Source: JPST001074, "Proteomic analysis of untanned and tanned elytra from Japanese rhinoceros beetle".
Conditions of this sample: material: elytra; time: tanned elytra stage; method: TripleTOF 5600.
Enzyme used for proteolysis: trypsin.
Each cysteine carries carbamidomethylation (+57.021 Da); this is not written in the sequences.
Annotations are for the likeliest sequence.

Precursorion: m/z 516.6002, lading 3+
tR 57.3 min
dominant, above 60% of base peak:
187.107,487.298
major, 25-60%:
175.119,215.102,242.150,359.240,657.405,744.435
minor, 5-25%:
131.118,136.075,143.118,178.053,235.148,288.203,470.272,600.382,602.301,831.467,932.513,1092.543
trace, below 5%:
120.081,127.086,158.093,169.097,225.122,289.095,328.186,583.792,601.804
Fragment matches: y(1)+ (175.119), y(2)+ (288.203), y(3)+ (359.240), y(4)+ (487.298), y(5)+ (600.382), y(6)+ (657.405), y(7)+ (744.435), y(8)+ (831.467), y(9)+ (932.513), y(10)+ (1092.543), b(2)+ (215.102), b(3)+ (328.186), y(1)-NH3+ (158.093), y(4)-NH3+ (470.272), y(11)-H2O++ (601.804), a(2)+ (187.107), internal-IQ (242.150), internal-QC (289.095), y(11)-H2O++ isotope (602.301)
Best candidate: DVIQCTSSGLQAIR
Probability correct: 99%
Modifications: only the fixed ones; Monoisotopic mass: 1546.7773 Da; Share of listed intensity explained: 87%; Cleavages seen: 12 of 13; Precursor neutral mass: 1546.779 Da; Stretches of unproven order: D1-V2